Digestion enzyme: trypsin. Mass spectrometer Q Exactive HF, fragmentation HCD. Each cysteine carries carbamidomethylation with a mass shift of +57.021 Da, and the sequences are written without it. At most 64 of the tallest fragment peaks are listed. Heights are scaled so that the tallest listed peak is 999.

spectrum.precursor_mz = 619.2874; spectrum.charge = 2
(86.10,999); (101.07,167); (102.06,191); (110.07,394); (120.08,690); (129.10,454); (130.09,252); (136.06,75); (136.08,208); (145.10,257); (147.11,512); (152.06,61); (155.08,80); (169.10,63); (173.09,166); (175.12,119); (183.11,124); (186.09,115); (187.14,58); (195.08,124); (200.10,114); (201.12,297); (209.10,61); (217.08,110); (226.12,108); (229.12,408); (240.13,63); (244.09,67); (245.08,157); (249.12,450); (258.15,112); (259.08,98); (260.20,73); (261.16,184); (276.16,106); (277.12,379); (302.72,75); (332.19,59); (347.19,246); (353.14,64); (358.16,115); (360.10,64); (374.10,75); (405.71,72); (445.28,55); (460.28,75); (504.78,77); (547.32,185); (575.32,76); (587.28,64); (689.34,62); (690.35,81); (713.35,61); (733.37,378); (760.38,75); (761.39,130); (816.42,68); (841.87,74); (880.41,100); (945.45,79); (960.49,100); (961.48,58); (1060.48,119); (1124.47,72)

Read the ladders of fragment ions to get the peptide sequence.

Neutral precursor mass: 1236.560 Da, from m/z 619.2874 at charge 2+.

The y series goes from the C-terminus, and its starting value is water plus a proton (19.018):
y1 147.11: +128.09 = K
y2 276.16: +129.05 = E
y3 347.19: +71.03 = A
y4 460.28: +113.09 = L/I
y5 547.32: +87.04 = S
y7 733.37: +186.05 = perhaps A + D, or E + G (order unknown)
y8 880.41: +147.04 = M(+15.99)
y10 1124.47: +244.06 = perhaps D + E (order unknown)
MH+ minus the last y ion: 113.10 = L/I

b-ion ladder, read starting at the N-terminus, from a single proton (1.007):
b2 229.12: +228.11 = perhaps D + L/I, or E + V, or M + P (order unknown)
b3 358.16: +129.04 = E

Between the cleavages of b 229.12 and y 1124.47, by the precursor mass: 115.02 = D

Combined: LDEM[Oxidation][186.05]SLAEK. These steps give only the mass of each gap. I and L are not distinguished.

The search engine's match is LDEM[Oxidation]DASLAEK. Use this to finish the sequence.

DA accounts for the 186.05 gap (calc. 186.064).
The peptide's calculated mass is 1236.554 Da.

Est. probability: 99%
Identified fragments: 86.10: immonium L/I, 102.06: immonium E, 129.10: y1-H2O, 130.09: y1-NH3, 147.11: y1, 201.12: a2, 229.12: b2, 258.15: y2-H2O, 276.16: y2, 347.19: y3, 358.16: b3, 460.28: y4, 547.32: y5, 733.37: y7, 880.41: y8, 1060.48: y10-CH4SO, 1124.47: y10